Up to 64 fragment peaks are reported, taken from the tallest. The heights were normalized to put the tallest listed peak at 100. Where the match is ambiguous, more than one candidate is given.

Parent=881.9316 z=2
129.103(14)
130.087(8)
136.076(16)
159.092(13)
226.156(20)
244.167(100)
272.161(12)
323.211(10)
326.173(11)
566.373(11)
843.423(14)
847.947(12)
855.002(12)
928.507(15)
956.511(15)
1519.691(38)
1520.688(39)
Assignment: (fo)-RMNTLQAIWMMDPK 25% or RMNT(fo)LQAIWMMDPK 5%
The fragments leave the site open.
Assigned peaks for the leading candidate: 244.167 [y2 +PK] | 843.423 [b7] | 956.511 [b8 +I] | 1519.691 [b12] | 129.103 [y1-18] | 130.087 [y1-17] | 226.156 [y2-18] | 928.507 [a8] | 159.092 [imm W] | 1520.688 [b12 isotope]

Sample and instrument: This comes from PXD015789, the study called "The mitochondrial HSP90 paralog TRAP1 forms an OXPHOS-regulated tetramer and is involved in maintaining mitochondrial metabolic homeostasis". Species of origin: Homo sapiens. Sample conditions: strain: HEK293T; material: mitochondrial lysate pull-down; treatment: bait: TRAP1 E115A/R402A (low ATPase). The peptides result from digestion with trypsin. MS2 spectra: HCD, acquired on Q Exactive.